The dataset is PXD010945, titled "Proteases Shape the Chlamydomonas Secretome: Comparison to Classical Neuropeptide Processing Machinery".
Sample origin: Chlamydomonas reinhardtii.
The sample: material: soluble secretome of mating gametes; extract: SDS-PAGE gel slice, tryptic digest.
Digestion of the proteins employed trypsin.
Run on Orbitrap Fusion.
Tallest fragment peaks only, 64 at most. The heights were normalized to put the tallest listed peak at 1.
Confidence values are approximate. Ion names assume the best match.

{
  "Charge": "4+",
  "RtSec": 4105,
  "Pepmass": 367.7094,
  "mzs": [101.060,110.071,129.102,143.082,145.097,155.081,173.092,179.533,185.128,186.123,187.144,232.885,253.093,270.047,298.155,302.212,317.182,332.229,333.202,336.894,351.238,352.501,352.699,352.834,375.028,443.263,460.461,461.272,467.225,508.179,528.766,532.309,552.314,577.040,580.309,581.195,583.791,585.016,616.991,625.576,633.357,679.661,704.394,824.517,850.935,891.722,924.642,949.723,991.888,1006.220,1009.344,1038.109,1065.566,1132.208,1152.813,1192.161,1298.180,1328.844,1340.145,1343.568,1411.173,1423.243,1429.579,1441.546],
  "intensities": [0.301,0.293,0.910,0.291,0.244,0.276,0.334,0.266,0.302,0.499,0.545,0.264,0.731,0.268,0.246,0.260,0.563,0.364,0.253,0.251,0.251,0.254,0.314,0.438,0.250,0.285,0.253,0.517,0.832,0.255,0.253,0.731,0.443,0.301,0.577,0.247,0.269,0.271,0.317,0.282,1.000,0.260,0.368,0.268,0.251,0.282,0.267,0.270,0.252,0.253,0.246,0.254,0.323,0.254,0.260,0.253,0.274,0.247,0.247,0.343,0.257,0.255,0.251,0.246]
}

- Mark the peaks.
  [(332.229, "y3 +GKK"), (461.272, "y4 +E"), (532.309, "y5 +A"), (633.357, "y6 +T"), (317.182, "y6++"), (704.394, "y7 +A"), (352.699, "y7++"), (467.225, "b4"), (580.309, "b5 +L"), (129.102, "y1-H2O"), (443.263, "y4-H2O"), (187.144, "a2"), (552.314, "a5"), (110.071, "imm(H)")]

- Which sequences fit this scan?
  TLHDLLAATAEGKK - very strong, 99%